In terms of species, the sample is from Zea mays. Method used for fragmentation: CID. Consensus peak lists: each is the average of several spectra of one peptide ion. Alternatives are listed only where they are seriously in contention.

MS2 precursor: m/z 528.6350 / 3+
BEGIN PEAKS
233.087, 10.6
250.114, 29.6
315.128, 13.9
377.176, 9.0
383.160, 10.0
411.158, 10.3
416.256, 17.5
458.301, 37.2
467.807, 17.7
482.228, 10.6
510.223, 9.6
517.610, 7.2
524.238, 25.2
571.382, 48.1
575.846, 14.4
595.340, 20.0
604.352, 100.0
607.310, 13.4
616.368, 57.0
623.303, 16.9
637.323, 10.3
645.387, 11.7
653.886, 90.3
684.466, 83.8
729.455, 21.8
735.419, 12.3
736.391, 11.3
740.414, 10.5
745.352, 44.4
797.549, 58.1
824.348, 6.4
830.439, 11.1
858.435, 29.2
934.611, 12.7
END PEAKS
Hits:
1. NYVGSEHLLLGLLR - 0.99
Mods: none; Calculated mass: 1582.8831 Da; Backbone bonds with an ion: 9 of 13; Residues the ladder does not order: S5-E6, G11-R14
Fragment ions: 250.114 -> a2 | 377.176 -> b3 | 411.158 -> internal GSEH | 458.301 -> y4 | 467.807 -> y8^2+ | 571.382 -> y5 | 575.846 -> y10^2+ | 604.352 -> y11^2+ | 653.886 -> y12^2+ | 684.466 -> y6 | 735.419 -> y13^2+ | 797.549 -> y7 | 934.611 -> y8